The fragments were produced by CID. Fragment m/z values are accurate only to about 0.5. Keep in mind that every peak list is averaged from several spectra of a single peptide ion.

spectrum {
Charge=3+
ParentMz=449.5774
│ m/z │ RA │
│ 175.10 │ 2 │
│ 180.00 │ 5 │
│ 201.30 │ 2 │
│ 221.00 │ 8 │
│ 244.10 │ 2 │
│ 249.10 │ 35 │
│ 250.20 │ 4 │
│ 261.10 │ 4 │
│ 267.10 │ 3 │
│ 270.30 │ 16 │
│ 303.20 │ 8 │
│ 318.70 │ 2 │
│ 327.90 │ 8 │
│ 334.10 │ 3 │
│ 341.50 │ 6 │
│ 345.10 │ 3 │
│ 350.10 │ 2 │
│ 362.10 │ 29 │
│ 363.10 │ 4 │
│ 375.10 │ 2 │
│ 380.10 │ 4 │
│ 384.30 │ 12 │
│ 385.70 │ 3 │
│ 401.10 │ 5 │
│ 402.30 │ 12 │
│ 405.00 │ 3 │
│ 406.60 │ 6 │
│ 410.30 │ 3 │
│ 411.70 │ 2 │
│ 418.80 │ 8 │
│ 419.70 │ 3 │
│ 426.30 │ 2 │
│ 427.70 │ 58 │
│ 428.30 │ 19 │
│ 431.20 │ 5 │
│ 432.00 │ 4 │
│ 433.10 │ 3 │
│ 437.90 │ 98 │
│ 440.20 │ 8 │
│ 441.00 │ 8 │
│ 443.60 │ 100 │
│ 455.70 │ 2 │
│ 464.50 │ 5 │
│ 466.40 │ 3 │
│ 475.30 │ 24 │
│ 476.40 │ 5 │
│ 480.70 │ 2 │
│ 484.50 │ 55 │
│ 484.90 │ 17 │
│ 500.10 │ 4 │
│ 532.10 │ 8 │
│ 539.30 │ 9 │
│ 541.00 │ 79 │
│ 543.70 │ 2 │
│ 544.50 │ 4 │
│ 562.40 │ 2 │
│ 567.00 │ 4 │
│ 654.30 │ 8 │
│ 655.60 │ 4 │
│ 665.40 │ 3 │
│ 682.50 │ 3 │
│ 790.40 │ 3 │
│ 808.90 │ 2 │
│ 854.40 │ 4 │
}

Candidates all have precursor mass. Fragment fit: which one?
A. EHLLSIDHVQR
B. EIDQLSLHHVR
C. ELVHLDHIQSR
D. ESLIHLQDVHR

A; EHLLSIDHVQR. Matches among the b and y ions: 17 for A, 4 for B, 2 for C and 6 for D.

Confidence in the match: very high, 99%
Interpreted peaks:
y1+	175.10
y2+	303.20
y3+	402.30
y4+	539.30
y4++	270.30
y5+	654.30
y5++	327.90
y7+	854.40
y7++	427.70
y8++	484.50
y9++	541.00
b2+	267.10
b3+	380.10
y9-H2O++	532.10
b2-H2O+	249.10
b3-H2O+	362.10
y6++ or y3-H2O+	384.30
b4-H2O+ or y8-H2O++	475.30
parent-H2O+++	443.60
b3-H2O+ isotope	363.10